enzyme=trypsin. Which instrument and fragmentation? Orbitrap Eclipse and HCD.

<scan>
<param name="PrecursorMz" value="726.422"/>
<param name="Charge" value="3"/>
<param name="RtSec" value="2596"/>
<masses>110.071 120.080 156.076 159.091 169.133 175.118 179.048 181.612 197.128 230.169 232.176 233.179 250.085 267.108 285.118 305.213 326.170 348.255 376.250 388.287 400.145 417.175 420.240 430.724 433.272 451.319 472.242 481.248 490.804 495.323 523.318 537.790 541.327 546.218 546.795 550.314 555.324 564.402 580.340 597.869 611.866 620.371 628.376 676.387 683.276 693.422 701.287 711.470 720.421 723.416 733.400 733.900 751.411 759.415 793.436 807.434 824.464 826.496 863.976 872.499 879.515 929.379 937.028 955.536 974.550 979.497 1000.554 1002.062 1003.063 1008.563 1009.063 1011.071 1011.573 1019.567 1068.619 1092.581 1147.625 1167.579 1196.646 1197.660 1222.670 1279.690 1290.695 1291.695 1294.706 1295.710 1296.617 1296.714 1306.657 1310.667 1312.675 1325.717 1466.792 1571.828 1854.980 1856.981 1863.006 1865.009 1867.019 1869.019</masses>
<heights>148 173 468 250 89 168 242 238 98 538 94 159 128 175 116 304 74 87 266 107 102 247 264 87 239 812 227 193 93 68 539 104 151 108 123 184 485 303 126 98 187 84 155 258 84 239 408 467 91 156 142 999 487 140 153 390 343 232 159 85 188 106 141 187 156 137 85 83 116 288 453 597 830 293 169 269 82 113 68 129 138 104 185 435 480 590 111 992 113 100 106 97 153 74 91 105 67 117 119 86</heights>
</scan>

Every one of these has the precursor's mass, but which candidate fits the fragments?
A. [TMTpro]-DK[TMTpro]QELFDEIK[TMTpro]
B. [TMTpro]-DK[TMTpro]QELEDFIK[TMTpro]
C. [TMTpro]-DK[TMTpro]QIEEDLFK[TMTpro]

B fits best. Matched fragment ions of the b and y series: 13 for A, 18 for B and 14 for C.

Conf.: 99%
Peak annotations: 451.319 = y1, 564.402 = y2, 711.470 = y3, 826.496 = y4, 955.536 = y5, 1068.619 = y6, 1197.660 = y7, 1325.717 = y8, 879.515 = y9²⁺, 420.240 = b1, 490.804 = b3²⁺, 555.324 = b4²⁺, 611.866 = b5²⁺, 676.387 = b6²⁺, 1466.792 = b7, 733.900 = b7²⁺, 807.434 = b8²⁺, 863.976 = b9²⁺, 720.421 = precursor-H2O³⁺, 120.080 = imm. F, 305.213 = cleaved tag
Probably co-isolated: [TMTpro]-AFPMPGFDEH [z=2] - 156.076 = y1, 285.118 = y2, 400.145 = y3, 523.318 = b2, 620.371 = b3, 701.287 = y6, 751.411 = b4, 929.379 = y8, 1167.579 = b8, 1296.617 = b9